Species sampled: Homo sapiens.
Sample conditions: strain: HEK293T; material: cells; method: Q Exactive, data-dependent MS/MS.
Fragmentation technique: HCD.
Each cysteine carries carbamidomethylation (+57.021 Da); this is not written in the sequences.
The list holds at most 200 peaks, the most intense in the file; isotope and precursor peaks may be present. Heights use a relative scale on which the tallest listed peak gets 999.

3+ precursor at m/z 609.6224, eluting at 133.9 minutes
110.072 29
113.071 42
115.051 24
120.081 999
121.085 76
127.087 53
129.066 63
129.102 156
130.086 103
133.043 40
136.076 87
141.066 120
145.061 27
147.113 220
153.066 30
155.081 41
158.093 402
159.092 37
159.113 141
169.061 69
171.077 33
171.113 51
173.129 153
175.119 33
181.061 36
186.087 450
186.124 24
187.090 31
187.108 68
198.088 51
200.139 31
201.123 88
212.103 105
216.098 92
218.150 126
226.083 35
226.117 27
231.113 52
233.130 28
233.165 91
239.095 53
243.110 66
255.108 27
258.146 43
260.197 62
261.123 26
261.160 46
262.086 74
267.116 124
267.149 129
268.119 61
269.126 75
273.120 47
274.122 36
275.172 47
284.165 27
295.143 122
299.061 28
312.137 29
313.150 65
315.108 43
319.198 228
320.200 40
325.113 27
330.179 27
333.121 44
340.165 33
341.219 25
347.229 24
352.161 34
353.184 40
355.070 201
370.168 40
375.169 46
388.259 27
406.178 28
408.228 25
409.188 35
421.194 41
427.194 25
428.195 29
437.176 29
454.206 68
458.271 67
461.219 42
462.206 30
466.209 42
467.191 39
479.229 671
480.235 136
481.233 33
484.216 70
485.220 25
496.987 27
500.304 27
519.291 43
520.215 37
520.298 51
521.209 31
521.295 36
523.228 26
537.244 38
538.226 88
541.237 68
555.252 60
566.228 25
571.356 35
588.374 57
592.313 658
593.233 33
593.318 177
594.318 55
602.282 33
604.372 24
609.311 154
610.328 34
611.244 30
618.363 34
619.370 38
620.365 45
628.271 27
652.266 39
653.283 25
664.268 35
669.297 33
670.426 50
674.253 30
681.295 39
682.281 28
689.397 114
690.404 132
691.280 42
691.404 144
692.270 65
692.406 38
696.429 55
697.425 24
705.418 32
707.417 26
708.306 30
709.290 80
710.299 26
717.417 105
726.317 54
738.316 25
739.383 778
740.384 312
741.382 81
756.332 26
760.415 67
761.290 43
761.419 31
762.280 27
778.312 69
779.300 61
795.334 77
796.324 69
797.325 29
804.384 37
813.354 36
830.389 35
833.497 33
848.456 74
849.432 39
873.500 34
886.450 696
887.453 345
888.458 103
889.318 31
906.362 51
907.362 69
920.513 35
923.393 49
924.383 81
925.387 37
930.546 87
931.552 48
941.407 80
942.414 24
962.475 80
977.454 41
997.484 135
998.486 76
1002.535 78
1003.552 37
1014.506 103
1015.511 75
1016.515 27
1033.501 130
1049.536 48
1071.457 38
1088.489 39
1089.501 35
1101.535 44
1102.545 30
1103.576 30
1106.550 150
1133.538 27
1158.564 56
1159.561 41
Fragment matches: 147.113 is y1 +K, 218.150 is y2 +A, 319.198 is y3 +T, 479.229 is y4 +C, 592.313 is y5 +I, 739.383 is y6 +F, 886.450 is y7 +F, 1014.506 is y8 +Q, 1101.535 is y9 +S, 1158.564 is y10 +G, 186.087 is b2 +NA, 243.110 is b3 +G, 340.165 is b4 +P, 454.206 is b5 +N, 555.252 is b6 +T, 669.297 is b7 +N, 726.317 is b8 +G, 813.354 is b9 +S, 941.407 is b10 +Q, 129.102 is y1-H2O, 130.086 is y1-NH3, 200.139 is y2-H2O, 201.123 is y2-NH3, 461.219 is y4-H2O, 462.206 is y4-NH3, 231.113 is y4-H2O++, 997.484 is y8-NH3, 169.061 is b2-NH3, 226.083 is b3-NH3, 437.176 is b5-NH3, 537.244 is b6-H2O, 538.226 is b6-NH3, 652.266 is b7-NH3, 708.306 is b8-H2O, 709.290 is b8-NH3, 795.334 is b9-H2O, 796.324 is b9-NH3, 923.393 is b10-H2O, 924.383 is b10-NH3, 1071.457 is b11-NH3, 158.093 is a2, 127.087 is int(GP-CO), 129.066 is int(AG), 145.061 is int(GS), 155.081 is int(GP), 198.088 is int(NT-H2O), 212.103 is int(PN), 216.098 is int(NT), 226.117 is int(AGP), 233.165 is int(FI-CO), 255.108 is int(TNG-H2O), 261.160 is int(FI), 262.086 is int(CT), 267.149 is int(FF-CO), 269.126 is int(GPN), 273.120 is int(TNG), 274.122 is int(IC), 295.143 is int(FF), 313.150 is int(PNT), 333.121 is int(CTA), 375.169 is int(ICT), 408.228 is int(FFI), 421.194 is int(FIC), 427.194 is int(PNTN), 484.216 is int(PNTNG), 120.081 is Imm-F, 133.043 is Imm-C(cam), 121.085 is Imm-F 13C, 187.090 is b2 13C, 320.200 is y3 13C, 480.235 is y4 13C, 485.220 is int(PNTNG) 13C, 593.318 is y5 13C, 594.318 is y5 13C2, 710.299 is b8-NH3 13C, 740.384 is y6 13C, 741.382 is y6 13C2, 797.325 is b9-NH3 13C, 887.453 is y7 13C, 888.458 is y7 13C2, 925.387 is b10-NH3 13C, 942.414 is b10 13C, 998.486 is y8-NH3 13C, 1015.511 is y8 13C, 1016.515 is y8 13C2, 1102.545 is y9 13C, 1159.561 is y10 13C
Possible identities:
#1 NAGPNTNGSQFFICTAK (confidence 99%)
Mass error: +2.0 ppm | Bond coverage: 15 of 16 | Stretches of unproven order: N1-A2
Apparently also in the isolation window: IGSNMESLLQK, charge 2, m/z 610.32; its peaks: 171.113 is b2, 258.146 is b3, 275.172 is y2, 388.259 is y3, 588.374 is y5, 717.417 is y6, 848.456 is y7, 1049.536 is y9, 1106.550 is y10